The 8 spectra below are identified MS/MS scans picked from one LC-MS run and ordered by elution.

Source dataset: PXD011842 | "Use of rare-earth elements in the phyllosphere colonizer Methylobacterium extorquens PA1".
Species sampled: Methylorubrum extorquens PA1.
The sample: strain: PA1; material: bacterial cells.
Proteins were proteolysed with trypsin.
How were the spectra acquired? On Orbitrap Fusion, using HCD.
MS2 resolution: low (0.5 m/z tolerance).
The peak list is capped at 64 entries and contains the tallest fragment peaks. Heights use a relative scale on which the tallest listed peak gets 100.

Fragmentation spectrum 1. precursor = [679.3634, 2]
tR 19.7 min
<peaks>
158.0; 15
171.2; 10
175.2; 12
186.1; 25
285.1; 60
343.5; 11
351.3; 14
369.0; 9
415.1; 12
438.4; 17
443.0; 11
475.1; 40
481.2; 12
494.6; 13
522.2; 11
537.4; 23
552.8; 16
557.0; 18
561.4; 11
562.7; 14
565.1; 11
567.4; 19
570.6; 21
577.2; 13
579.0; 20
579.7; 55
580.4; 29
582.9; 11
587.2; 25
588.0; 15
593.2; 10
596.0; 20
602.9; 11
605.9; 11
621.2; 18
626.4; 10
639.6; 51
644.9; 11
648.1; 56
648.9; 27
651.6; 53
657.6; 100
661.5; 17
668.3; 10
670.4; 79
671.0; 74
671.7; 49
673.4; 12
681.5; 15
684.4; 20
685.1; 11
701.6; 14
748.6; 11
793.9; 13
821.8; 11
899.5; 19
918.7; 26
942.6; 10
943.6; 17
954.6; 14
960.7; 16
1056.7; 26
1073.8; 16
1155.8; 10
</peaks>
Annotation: y1 +R at 175.2, y4 +GSR at 475.1, y6 +PE at 701.6, y6^2 at 351.3, y9 +GTT at 960.7, y10^2 +L at 537.4, b2 +NA at 186.1, b3 +V at 285.1, b7 at 657.6, y6-NH3 at 684.4, b5-NH3 at 438.4, a2 or y1-NH3 at 158.0, y5-NH3 or y11^2 at 587.2, prec-H2O^2 at 670.4
Peptide call: NAVLGTTPEGSRR, 99%
Backbone bonds with an ion: 6 of 12
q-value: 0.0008

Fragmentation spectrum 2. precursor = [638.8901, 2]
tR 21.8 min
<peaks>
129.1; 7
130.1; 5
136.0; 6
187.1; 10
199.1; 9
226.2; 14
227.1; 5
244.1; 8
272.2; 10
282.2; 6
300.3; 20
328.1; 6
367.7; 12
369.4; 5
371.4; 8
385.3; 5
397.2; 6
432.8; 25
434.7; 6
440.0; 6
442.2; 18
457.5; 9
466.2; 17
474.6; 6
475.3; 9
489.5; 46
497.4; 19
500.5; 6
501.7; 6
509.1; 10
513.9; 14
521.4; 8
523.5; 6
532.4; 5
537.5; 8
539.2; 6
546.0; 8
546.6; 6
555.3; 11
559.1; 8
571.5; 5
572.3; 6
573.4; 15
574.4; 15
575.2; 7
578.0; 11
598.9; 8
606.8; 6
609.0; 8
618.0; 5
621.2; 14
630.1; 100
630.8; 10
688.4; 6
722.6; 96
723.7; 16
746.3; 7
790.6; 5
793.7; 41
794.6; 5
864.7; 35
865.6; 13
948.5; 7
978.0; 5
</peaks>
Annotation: y4 at 497.4, y6 +PK at 722.6, y7 +A at 793.7, y8 +A at 864.7, y8^2 at 432.8, y9^2 +I at 489.5, y10^2 +L at 546.0, y11^2 +G at 574.4, b2 +EG at 187.1, b3 +L at 300.3, b6 +IAA at 555.3, b3-H2O at 282.2, b5-H2O at 466.2, a4 at 385.3, y2 or a3 at 272.2, prec-H2O^2 at 630.1, y6 iso1 at 723.7, y7 iso1 at 794.6, y8 iso1 at 865.6
Peptide call: EGLIAAPKPKPR, 99%
Backbone bonds with an ion: 7 of 11
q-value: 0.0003

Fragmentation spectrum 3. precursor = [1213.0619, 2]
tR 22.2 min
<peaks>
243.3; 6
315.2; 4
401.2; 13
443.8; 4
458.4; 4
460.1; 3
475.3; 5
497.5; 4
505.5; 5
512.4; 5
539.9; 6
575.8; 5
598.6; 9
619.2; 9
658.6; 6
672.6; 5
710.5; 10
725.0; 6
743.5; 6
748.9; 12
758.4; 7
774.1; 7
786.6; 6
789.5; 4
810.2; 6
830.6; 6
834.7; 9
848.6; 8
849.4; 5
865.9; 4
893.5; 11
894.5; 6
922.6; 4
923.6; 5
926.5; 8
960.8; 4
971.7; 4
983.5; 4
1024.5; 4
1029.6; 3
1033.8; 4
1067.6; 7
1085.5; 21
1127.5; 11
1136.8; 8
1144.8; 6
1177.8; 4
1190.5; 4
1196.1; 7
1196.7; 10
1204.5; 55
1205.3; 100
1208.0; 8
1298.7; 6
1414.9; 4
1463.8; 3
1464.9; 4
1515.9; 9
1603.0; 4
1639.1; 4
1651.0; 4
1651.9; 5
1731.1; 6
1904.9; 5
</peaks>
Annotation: y4 at 401.2, y8 at 758.4, y15 at 1515.9, y21^2 at 1085.5, b10 at 1136.8, b13 +QQA at 1463.8, b15^2 +GF at 834.7, y5-NH3 at 512.4, b4-NH3 at 505.5, b8-NH3 at 893.5, b15-NH3 at 1651.0, prec-H2O^2 at 1204.5, b8-NH3 iso1 at 894.5
Peptide call: QKHQTEASPEQQAGFSAAQTSGH, 90%
Backbone bonds with an ion: 6 of 22
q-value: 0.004
Organism: Methylorubrum extorquens

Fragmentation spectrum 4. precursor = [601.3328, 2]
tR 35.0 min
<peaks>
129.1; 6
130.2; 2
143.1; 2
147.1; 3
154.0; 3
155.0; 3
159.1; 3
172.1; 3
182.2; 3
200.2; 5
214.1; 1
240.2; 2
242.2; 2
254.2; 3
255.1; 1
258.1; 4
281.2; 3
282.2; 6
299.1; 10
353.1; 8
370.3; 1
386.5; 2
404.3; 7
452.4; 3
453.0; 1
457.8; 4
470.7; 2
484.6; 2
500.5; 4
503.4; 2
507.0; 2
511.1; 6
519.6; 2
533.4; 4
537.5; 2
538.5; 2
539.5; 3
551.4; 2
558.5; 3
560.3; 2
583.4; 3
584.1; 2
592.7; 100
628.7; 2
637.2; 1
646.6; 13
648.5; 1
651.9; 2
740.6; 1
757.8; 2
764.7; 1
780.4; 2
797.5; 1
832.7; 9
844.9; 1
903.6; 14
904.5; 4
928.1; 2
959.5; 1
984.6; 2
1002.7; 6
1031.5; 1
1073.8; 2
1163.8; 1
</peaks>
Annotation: y1 +K at 147.1, y3 +KE at 404.3, y4 +E at 533.4, y5 +L at 646.6, y6 +W at 832.7, y7 +A at 903.6, y7^2 at 452.4, y8 +V at 1002.7, y9 +A at 1073.8, y9^2 at 537.5, b2 +QA at 200.2, b3 +V at 299.1, b2-H2O at 182.2, b3-H2O at 281.2, b3-NH3 at 282.2, b5-NH3 at 539.5, a2 at 172.1, prec-H2O^2 at 592.7, imm W at 159.1, y7 iso1 at 904.5
Peptide call: QAVAWLEKEK, 99%
Backbone bonds with an ion: 8 of 9
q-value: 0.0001

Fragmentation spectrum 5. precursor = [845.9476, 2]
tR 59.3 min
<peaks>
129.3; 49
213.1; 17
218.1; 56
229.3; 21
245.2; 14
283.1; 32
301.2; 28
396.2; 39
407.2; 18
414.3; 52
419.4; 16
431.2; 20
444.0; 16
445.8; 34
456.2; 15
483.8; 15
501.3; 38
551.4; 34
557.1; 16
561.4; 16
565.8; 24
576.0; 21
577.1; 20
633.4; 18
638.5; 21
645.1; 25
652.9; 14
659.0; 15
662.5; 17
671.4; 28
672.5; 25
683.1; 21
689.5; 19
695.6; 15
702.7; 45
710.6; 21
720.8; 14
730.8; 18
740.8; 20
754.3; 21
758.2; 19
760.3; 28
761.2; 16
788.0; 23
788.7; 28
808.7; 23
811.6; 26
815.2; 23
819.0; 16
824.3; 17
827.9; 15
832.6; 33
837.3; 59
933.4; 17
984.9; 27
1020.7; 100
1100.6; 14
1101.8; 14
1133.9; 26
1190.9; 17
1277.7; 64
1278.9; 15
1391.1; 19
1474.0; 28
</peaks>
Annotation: y2 +AK at 218.1, y5 +DLD at 561.4, y6 +T at 662.5, y8 +GL at 832.6, y9 +T at 933.4, y10 +S at 1020.7, y11 +I at 1133.9, y12 +G at 1190.9, y13 +S at 1277.7, y14 +L at 1391.1, y15^2 +K at 760.3, y16^2 +G at 788.7, b3 +DGK at 301.2, b4 +L at 414.3, b5 +S at 501.3, b7 +GI at 671.4, b15 at 1474.0, y1-H2O at 129.3, b3-H2O at 283.1, b4-H2O at 396.2, prec-H2O^2 at 837.3, y13 iso1 at 1278.9
Peptide call: DGKLSGISTGLTDLDAK, 99%
Backbone bonds with an ion: 12 of 16
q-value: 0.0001
Organism: Methylorubrum extorquens

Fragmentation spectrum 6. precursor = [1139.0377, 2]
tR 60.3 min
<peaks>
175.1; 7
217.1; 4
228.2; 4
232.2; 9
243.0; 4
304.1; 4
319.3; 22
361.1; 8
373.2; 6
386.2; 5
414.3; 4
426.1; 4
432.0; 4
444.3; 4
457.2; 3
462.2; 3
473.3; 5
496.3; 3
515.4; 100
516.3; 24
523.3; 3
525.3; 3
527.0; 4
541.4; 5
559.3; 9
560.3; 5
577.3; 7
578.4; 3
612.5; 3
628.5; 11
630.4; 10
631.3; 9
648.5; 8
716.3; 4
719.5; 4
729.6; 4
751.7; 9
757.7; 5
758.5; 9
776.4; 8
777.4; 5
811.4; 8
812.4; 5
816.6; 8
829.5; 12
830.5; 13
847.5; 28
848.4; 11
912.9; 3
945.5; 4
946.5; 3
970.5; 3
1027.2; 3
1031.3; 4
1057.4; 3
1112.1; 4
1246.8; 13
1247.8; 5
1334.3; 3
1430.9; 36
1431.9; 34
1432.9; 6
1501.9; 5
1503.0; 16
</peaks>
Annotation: y1 +R at 175.1, y2 +G at 232.2, y3 +S at 319.3, y5 +PV at 515.4, y6 +L at 628.5, y7 +T at 729.6, y8 +S at 816.6, y9 +E at 945.5, y12 +PGF at 1246.8, y14 +PS at 1430.9, y15 +A at 1501.9, y15^2 at 751.7, b2 +SE at 217.1, b3 +S at 304.1, b5 +SA at 462.2, b6 +D at 577.3, b7 +A at 648.5, b8 +Q at 776.4, b9 +A at 847.5, b4-H2O at 373.2, b5-H2O at 444.3, b6-H2O at 559.3, b7-H2O at 630.4, b8-H2O at 758.5, b9-H2O at 829.5, b9-NH3 at 830.5, y5 iso1 at 516.3, b6 iso1 at 578.4, b9 iso1 at 848.4, y12 iso1 at 1247.8, y14 iso1 at 1431.9
Peptide call: SESSADAQAPSPGFESTLPVSGR, 99%
Backbone bonds with an ion: 16 of 22
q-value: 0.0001
Organism: Methylorubrum extorquens

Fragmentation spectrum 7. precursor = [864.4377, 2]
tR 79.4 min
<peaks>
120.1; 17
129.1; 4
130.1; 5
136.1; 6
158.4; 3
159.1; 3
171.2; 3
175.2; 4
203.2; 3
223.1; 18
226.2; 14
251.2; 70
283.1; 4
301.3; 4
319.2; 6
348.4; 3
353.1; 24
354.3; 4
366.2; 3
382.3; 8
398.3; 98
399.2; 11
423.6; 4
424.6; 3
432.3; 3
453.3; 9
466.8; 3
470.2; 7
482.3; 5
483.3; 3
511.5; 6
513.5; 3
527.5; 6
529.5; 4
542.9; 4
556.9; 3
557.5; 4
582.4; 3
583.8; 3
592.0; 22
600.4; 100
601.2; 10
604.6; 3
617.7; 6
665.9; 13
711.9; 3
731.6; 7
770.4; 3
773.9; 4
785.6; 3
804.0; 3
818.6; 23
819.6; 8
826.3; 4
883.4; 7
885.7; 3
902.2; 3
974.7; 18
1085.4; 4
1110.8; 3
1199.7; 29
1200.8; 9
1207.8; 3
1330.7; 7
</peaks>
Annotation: y3 +ATK at 319.2, y4 +I at 432.3, y7 +ADL at 731.6, y8 +S at 818.6, y10 +GV at 974.7, y12 +PQ at 1199.7, y12^2 at 600.4, y13 +M at 1330.7, y13^2 at 665.9, b2 +SY at 251.2, b3 +F at 398.3, y1-H2O at 129.1, y1-NH3 at 130.1, y3-H2O at 301.3, y5-H2O at 527.5, a2 at 223.1, imm F at 120.1, imm Y at 136.1, b3 iso1 at 399.2, y8 iso1 at 819.6, y12 iso1 at 1200.8
Peptide call: SYFMPQGVSADLIATK, 99%
Backbone bonds with an ion: 8 of 15
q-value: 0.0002

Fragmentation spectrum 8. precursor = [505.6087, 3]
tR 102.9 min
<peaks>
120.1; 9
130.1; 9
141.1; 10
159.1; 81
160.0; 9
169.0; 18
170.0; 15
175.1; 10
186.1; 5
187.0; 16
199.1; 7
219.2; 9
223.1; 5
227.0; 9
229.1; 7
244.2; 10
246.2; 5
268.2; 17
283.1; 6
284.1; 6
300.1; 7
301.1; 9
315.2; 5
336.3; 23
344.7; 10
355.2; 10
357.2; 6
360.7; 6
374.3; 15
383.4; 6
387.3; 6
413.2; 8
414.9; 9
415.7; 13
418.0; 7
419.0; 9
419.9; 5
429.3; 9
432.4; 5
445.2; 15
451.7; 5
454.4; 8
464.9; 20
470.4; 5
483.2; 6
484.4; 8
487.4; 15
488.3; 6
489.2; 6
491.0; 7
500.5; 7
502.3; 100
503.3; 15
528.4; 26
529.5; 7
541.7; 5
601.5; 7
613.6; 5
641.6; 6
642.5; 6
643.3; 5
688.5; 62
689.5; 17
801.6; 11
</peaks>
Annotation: y1 +R at 175.1, y2 +A at 246.2, y3 +Q at 374.3, y4 +A at 445.2, y5 +G at 502.3, y6 +W at 688.5, y6^2 at 344.7, y7 +L at 801.6, b2 +DA at 187.0, b4 +PA at 355.2, b5 +V at 454.4, b6 +F at 601.5, y5-H2O at 484.4, b2-H2O at 169.0, imm F at 120.1, imm W at 159.1, y5 iso1 at 503.3, y6 iso1 at 689.5
Peptide call: DAPAVFLLWGAQAR, 99%
Backbone bonds with an ion: 11 of 13
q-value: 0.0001
Organism: Methylorubrum extorquens